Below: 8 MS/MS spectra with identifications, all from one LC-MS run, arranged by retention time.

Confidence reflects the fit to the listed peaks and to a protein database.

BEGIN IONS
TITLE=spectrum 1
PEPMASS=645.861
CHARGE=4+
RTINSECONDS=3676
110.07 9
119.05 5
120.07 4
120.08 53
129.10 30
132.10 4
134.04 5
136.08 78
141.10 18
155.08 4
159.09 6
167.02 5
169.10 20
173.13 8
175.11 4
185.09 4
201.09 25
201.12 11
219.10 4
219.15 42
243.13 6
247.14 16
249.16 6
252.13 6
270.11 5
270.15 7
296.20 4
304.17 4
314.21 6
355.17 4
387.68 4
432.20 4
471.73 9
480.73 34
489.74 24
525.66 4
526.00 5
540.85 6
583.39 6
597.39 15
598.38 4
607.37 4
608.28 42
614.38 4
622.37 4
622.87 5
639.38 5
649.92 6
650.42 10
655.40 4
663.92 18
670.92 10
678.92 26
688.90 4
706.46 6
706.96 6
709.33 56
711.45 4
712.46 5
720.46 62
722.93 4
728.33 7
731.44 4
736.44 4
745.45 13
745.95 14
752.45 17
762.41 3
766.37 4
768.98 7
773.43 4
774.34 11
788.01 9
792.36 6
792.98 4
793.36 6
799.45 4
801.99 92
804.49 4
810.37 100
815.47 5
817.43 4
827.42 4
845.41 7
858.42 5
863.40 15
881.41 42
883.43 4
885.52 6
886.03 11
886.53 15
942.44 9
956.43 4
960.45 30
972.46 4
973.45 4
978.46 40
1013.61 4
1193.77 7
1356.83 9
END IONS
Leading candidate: VFGPDKKLKLSILYPATTGRNFD
Certainty: 99%
Runners-up: n/a
Fragment matches:
134.04: y1
608.28: y5
709.33: y6
355.17: y6^2
810.37: y7
881.41: y8
978.46: y9
489.74: y9^2
247.14: b2
304.17: b3
885.52: b8
1013.61: b9
607.37: b11^2
663.92: b12^2
720.46: b13^2
801.99: b14^2
886.03: b16^2
792.36: y7-H2O
863.40: y8-H2O
432.20: y8-H2O^2
960.45: y9-H2O
480.73: y9-H2O^2
655.40: b12-NH3^2
711.45: b13-H2O^2
792.98: b14-H2O^2
219.15: a2
141.10: int. PA-CO
155.08: int. GP
169.10: int. PA
173.13: int. LS-CO
201.12: int. LS
252.13: int. PAT-H2O
270.11: int. GPD
270.15: int. PAT
296.20: int. LSI-H2O
314.21: int. LSI
120.08: imm. F
136.08: imm. Y
793.36: y7-H2O iso1
886.53: b16^2 iso1

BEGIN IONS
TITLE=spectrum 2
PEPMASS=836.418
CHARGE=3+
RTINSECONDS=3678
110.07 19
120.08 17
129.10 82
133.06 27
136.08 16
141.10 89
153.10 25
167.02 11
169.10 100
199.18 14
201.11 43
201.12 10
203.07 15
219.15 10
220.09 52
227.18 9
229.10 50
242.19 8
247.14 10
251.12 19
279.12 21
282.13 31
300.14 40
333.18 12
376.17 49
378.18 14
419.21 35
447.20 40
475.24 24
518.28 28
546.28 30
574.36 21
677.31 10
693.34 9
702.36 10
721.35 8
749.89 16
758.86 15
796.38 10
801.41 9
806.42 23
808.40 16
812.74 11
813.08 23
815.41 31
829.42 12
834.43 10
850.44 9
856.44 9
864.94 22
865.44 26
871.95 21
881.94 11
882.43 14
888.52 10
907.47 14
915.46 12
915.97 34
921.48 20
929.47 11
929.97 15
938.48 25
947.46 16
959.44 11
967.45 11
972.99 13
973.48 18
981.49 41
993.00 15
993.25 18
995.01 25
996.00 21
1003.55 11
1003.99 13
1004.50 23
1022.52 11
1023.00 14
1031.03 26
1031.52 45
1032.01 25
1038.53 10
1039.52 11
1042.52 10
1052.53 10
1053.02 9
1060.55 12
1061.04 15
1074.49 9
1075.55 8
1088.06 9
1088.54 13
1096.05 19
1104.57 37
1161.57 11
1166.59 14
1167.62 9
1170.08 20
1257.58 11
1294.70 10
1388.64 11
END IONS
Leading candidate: APMFVMGVNHEKYDNSLKIISN
Certainty: 99%
Runners-up: n/a
Fragment matches:
133.06: y1
220.09: y2
333.18: y3
574.36: y5
888.52: y8
1003.55: y9
1166.59: y10
1294.70: y11
915.97: y16^2
981.49: y17^2
1031.03: y18^2
1104.57: y19^2
1170.08: y20^2
812.74: y21^3
169.10: b2
300.14: b3
447.20: b4
546.28: b5
677.31: b6
947.46: b9
967.45: b17^2
1088.06: b19^2
203.07: y2-NH3
829.42: y14-NH3^2
907.47: y16-NH3^2
972.99: y17-NH3^2
1022.52: y18-NH3^2
1096.05: y19-NH3^2
1161.57: y20-NH3^2
282.13: b3-H2O
815.41: b8-H2O
1023.00: b18-NH3^2
141.10: a2
419.21: a4
518.28: a5
199.18: int. II-CO
201.11: int. PM-CO
201.12: int. SL
219.15: int. FV-CO
227.18: int. II
229.10: int. PM
242.19: int. LK
247.14: int. FV
251.12: int. MF-CO
279.12: int. MF
376.17: int. PMF
378.18: int. MFV
475.24: int. PMFV
110.07: imm. H
120.08: imm. F
136.08: imm. Y
813.08: y21^3 iso1
973.48: y17-NH3^2 iso1

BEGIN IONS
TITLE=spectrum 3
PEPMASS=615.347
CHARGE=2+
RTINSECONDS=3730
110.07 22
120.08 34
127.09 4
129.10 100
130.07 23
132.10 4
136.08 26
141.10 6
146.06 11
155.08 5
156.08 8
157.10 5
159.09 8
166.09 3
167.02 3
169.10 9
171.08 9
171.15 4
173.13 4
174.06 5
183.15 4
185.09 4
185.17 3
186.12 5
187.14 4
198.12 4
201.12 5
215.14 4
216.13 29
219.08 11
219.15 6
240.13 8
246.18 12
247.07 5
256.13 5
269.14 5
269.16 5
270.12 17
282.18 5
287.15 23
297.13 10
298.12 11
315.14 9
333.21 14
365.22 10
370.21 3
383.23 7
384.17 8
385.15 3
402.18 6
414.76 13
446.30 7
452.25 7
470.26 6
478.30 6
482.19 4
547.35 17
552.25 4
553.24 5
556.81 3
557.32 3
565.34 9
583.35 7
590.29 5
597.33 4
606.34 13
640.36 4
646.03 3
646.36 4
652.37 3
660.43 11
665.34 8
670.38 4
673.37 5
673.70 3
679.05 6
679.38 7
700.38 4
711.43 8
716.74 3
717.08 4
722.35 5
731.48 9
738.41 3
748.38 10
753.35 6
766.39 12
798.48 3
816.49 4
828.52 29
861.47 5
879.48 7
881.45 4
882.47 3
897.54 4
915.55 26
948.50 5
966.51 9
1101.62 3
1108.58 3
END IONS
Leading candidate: QWSPALTISKV
Certainty: 99%
Runners-up: n/a
Fragment matches:
246.18: y2
333.21: y3
446.30: y4
547.35: y5
660.43: y6
731.48: y7
828.52: y8
414.76: y8^2
915.55: y9
1101.62: y10
315.14: b2
402.18: b3
556.81: b10^2
897.54: y9-H2O
297.13: b2-H2O
298.12: b2-NH3
384.17: b3-H2O
385.15: b3-NH3
552.25: b5-H2O
553.24: b5-NH3
665.34: b6-H2O
766.39: b7-H2O
879.48: b8-H2O
966.51: b9-H2O
287.15: a2
606.34: precursor-H2O^2
256.13: int. SPA
282.18: int. PAL
383.23: int. PALT
583.35: int. PALTIS
159.09: imm. W

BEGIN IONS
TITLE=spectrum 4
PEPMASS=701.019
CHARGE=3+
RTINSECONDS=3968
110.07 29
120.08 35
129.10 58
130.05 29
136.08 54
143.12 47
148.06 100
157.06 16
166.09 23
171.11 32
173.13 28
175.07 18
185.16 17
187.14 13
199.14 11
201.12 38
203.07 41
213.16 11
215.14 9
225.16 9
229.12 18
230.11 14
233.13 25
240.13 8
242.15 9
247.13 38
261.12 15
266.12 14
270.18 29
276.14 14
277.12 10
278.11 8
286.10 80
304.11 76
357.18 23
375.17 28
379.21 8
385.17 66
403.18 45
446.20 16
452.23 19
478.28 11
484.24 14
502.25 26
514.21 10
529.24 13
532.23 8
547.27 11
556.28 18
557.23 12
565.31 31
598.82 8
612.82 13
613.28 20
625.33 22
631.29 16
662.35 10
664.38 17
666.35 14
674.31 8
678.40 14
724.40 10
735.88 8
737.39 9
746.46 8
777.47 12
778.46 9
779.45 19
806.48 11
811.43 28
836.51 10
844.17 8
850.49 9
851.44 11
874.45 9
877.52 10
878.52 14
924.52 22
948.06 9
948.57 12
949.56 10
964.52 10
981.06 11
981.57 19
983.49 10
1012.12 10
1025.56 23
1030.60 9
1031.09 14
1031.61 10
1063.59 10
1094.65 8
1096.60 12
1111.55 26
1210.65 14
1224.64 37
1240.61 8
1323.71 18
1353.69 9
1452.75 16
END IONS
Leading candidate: SDTVVEPYNATLSVHQLVE
Certainty: 99%
Runners-up: n/a
Fragment matches:
148.06: y1
247.13: y2
625.33: y5
724.40: y6
811.43: y7
924.52: y8
1025.56: y9
1096.60: y10
1210.65: y11
735.88: y13^2
203.07: b2
304.11: b3
403.18: b4
502.25: b5
631.29: b6
130.05: y1-H2O
229.12: y2-H2O
1452.75: y13-H2O
286.10: b3-H2O
385.17: b4-H2O
484.24: b5-H2O
613.28: b6-H2O
175.07: a2
173.13: int. TV-CO
185.16: int. LV-CO
187.14: int. TL-CO
199.14: int. VV
201.12: int. TV
213.16: int. LV
215.14: int. TL
233.13: int. PY-CO
242.15: int. QL
261.12: int. PY
266.12: int. HQ
278.11: int. YN
375.17: int. PYN
379.21: int. HQL
446.20: int. PYNA
452.23: int. SVHQ
478.28: int. VHQL
110.07: imm. H
136.08: imm. Y

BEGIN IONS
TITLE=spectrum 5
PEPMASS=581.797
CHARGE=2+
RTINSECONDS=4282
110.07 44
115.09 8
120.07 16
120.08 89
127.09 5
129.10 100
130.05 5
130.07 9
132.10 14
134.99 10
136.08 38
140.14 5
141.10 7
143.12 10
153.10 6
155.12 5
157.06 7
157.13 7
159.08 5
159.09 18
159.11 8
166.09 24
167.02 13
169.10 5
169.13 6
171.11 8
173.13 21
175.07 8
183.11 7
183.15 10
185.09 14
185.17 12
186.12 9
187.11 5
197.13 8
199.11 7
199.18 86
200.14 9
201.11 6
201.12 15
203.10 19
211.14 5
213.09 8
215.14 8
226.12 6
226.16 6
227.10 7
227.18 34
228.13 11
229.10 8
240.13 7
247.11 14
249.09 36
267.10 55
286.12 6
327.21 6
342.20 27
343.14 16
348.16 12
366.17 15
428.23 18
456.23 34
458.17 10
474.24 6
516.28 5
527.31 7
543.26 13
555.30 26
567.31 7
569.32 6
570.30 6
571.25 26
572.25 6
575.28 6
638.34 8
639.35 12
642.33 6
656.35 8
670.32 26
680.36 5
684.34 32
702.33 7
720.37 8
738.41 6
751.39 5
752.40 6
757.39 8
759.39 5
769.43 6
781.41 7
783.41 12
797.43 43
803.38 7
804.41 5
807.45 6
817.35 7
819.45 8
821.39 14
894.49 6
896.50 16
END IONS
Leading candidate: LLDPMGGIVM[Oxidation]T
Certainty: 99%
Runners-up: n/a
Fragment matches:
120.07: y1
267.10: y2
366.17: y3
821.39: y8
227.18: b2
342.20: b3
570.30: b5
684.34: b7
797.43: b8
896.50: b9
203.10: y2-CH4SO
249.09: y2-H2O
348.16: y3-H2O
575.28: y6-H2O
757.39: y8-CH4SO
803.38: y8-H2O
199.18: a2
656.35: a7
769.43: a8
228.13: int. GGI
286.12: int. PMG
327.21: int. GGIV
343.14: int. PMGG
456.23: int. PMGGI
555.30: int. PMGGIV

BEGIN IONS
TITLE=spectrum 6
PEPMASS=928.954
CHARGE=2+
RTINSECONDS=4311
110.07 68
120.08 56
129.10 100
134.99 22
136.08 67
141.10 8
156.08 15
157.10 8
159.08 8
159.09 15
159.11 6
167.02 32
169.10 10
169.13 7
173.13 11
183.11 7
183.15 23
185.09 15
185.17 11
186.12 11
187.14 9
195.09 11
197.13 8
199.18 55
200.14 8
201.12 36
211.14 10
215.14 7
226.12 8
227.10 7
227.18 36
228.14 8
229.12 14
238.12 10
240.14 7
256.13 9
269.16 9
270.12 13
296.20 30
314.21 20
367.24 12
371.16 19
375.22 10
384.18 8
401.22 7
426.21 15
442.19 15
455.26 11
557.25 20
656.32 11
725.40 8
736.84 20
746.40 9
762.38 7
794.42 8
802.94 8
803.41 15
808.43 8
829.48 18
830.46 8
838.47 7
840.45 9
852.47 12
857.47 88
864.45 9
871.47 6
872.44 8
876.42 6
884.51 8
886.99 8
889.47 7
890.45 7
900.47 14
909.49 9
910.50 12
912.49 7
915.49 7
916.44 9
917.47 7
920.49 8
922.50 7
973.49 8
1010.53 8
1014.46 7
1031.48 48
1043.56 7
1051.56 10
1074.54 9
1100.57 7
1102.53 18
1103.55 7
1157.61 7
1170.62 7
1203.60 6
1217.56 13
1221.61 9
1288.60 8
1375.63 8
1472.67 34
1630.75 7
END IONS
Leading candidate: IISAPSADAPMFVMGVNH
Certainty: 99%
Runners-up: n/a
Fragment matches:
156.08: y1
270.12: y2
426.21: y4
557.25: y5
656.32: y6
1031.48: y9
1102.53: y10
1217.56: y11
1288.60: y12
1375.63: y13
1472.67: y14
736.84: y14^2
1630.75: y16
227.18: b2
314.21: b3
1014.46: y9-NH3
296.20: b3-H2O
367.24: b4-H2O
808.43: b9-H2O
199.18: a2
238.12: int. SAP-H2O
256.13: int. SAP
371.16: int. PSAD
442.19: int. PSADA
110.07: imm. H
120.08: imm. F

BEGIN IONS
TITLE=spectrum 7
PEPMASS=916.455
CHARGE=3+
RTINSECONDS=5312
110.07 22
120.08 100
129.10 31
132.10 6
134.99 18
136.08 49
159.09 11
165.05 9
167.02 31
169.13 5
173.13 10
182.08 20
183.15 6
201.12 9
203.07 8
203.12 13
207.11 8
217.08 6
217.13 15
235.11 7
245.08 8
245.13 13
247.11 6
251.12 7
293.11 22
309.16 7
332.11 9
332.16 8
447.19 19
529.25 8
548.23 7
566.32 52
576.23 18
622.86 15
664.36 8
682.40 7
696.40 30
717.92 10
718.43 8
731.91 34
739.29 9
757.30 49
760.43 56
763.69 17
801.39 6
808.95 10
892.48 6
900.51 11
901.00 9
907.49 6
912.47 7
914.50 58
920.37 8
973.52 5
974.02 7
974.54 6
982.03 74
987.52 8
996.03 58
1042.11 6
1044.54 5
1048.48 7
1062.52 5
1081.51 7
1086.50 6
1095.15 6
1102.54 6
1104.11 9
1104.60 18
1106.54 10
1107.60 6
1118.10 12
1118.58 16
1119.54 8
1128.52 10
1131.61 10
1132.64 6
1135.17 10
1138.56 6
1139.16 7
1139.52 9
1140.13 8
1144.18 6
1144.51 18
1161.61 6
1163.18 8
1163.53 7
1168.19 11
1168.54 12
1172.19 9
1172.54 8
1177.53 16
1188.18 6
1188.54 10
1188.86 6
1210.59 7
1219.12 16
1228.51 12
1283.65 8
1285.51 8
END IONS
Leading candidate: RNVRYLTLDIFAGPPNYPFSDEY
Certainty: 99%
Runners-up: n/a
Fragment matches:
182.08: y1
757.30: y6
920.37: y7
1228.51: y10
566.32: b9^2
622.86: b10^2
696.40: b11^2
731.91: b12^2
760.43: b13^2
808.95: b14^2
914.50: b16^2
996.03: b17^2
1118.10: b19^2
1161.61: b20^2
1219.12: b21^2
1283.65: b22^2
293.11: y2-H2O
739.29: y6-H2O
987.52: b17-NH3^2
203.07: int. SD
207.11: int. FS-CO
217.08: int. DE-CO
217.13: int. PF-CO
235.11: int. FS
245.08: int. DE
245.13: int. PF
309.16: int. PPN
332.11: int. SDE
332.16: int. PFS
447.19: int. PFSD
576.23: int. PFSDE
120.08: imm. F
136.08: imm. Y

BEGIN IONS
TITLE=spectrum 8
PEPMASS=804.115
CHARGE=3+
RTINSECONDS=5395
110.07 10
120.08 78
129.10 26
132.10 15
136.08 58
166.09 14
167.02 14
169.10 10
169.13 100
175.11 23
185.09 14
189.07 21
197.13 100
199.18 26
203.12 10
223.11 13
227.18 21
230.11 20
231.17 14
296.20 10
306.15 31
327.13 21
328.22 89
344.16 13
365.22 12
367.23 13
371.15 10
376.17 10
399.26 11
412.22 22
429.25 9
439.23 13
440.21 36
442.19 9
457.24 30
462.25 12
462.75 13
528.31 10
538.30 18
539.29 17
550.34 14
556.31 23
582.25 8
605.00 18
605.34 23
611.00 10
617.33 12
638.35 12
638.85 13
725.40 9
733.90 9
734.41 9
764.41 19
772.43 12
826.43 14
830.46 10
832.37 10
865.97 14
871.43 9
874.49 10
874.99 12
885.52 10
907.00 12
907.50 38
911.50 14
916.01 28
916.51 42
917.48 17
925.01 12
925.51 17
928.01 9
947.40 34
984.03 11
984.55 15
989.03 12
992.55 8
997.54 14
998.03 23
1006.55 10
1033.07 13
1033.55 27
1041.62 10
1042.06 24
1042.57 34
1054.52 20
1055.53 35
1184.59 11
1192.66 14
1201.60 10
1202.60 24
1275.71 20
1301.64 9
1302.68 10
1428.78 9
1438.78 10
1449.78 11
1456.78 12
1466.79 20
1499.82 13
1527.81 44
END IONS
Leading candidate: QTNLVPYPRIHFPLATYAPVI
Certainty: 99%
Runners-up: n/a
Fragment matches:
132.10: y1
231.17: y2
328.22: y3
399.26: y4
734.41: y7
928.01: y16^2
230.11: b2
344.16: b3
457.24: b4
556.31: b5
1466.79: b12
733.90: b12^2
874.49: b15^2
925.01: b16^2
1006.55: b17^2
1042.06: b18^2
327.13: b3-NH3
439.23: b4-H2O
440.21: b4-NH3
538.30: b5-H2O
539.29: b5-NH3
1449.78: b12-NH3
725.40: b12-NH3^2
830.46: b14-NH3^2
865.97: b15-NH3^2
916.01: b16-H2O^2
916.51: b16-NH3^2
997.54: b17-H2O^2
998.03: b17-NH3^2
1033.07: b18-H2O^2
1033.55: b18-NH3^2
429.25: a4
617.33: int. PLATYA
110.07: imm. H
120.08: imm. F
136.08: imm. Y
874.99: b15^2 iso1
925.51: b16^2 iso1
1042.57: b18^2 iso1
Probable co-eluting peptide: IISAPSADAPMFVMGV/2 at m/z 803.41, with y2 175.11, b2 227.18, y3 306.15, b9 826.43, b11 1054.52, b12 1201.60

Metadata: The study's record names Escherichia coli and Homo sapiens. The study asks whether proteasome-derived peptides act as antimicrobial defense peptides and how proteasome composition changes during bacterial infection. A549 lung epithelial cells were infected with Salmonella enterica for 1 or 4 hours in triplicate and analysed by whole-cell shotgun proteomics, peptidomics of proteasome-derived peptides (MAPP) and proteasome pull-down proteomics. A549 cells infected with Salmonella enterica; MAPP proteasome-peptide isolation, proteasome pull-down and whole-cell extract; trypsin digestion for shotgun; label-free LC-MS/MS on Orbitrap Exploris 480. The sample: strain: A549; material: cells. Was there a digestion step? No, the peptides were measured without protease treatment. The instrument was Orbitrap Exploris 480, and the fragmentation method was HCD.